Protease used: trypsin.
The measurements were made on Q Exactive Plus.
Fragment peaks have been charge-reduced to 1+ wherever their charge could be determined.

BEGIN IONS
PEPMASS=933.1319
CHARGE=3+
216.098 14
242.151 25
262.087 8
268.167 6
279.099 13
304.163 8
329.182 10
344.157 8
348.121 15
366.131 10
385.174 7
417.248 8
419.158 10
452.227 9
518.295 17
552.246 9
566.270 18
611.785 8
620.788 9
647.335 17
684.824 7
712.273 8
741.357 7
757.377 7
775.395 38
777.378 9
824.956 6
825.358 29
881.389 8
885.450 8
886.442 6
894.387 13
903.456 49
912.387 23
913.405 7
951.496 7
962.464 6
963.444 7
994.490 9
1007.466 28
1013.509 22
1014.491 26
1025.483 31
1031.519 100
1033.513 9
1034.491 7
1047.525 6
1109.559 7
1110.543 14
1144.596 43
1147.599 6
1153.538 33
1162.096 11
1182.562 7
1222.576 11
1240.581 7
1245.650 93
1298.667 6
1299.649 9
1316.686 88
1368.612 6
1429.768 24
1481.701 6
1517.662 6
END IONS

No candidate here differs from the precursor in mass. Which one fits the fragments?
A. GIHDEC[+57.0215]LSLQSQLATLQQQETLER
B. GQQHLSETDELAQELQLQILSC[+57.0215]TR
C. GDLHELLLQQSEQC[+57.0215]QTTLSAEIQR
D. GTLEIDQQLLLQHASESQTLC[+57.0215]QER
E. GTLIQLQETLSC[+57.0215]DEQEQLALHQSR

GIHDEC[+57.0215]LSLQSQLATLQQQETLER (A). Compare the matched b and y ions: 24 for A, 0 for B, 2 for C, 2 for D and 0 for E.

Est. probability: 0.99
Peaks accounted for: 216.098: internal-QS; 242.151: internal-LQ; 304.163: y2; 329.182: internal-SLQ; 344.157: internal-QSQ; 417.248: y3; 452.227: y7^2; 518.295: y4; 552.246: b5; 611.785: b11-18^2; 620.788: b11^2; 647.335: y5; 684.824: b12^2; 712.273: b6; 741.357: b13^2; 757.377: y6-18; 775.395: y6; 825.358: b7; 885.450: y7-18; 886.442: y7-17; 894.387: b8-18; 903.456: y7; 912.387: b8; 1007.466: b9-18; 1013.509: y8-18; 1014.491: y8-17; 1025.483: b9; 1031.519: y8; 1144.596: y9; 1153.538: b10; 1182.562: b21-17^2; 1222.576: b11-18; 1240.581: b11; 1245.650: y10; 1298.667: y11-18; 1299.649: y11-17; 1316.686: y11; 1368.612: b12; 1429.768: y12; 1481.701: b13